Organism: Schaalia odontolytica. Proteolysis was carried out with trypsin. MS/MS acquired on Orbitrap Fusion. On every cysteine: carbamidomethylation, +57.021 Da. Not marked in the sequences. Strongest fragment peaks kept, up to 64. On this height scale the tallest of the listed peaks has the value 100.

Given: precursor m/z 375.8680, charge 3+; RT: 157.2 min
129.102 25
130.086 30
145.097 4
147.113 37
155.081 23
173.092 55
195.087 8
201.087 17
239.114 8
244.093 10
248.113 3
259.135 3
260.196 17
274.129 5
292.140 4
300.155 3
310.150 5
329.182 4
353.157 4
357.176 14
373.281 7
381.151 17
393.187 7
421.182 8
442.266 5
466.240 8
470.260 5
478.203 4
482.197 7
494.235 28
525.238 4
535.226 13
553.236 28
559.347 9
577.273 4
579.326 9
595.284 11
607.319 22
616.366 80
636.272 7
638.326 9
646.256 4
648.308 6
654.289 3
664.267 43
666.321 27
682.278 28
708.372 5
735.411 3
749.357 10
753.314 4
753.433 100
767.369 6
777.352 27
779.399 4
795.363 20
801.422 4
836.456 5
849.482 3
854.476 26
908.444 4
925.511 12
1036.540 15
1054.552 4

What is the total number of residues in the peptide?
It has 11 residues.

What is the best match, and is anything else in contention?
  AEATHGGELLK (99%)

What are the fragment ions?
y1-H2O 129.10, y1-NH3 130.09, y1 147.11, a2 173.09, internal HG 195.09, b2 201.09, internal TH 239.11, internal GGE 244.09, y2 260.20, internal ATH-H2O 292.14, internal GEL 300.16, internal ATH 310.15, internal THGG 353.16, internal GGEL 357.18, y3 373.28, internal HGGE 381.15, y5 559.35, y6 616.37, y7-H2O 735.41, b8 753.31, y8-H2O 836.46, y8 854.48, y9 925.51, y10-H2O 1036.54, y10 1054.55

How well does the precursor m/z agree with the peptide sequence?
-0.4 ppm, based on a calculated m/z of 375.8681.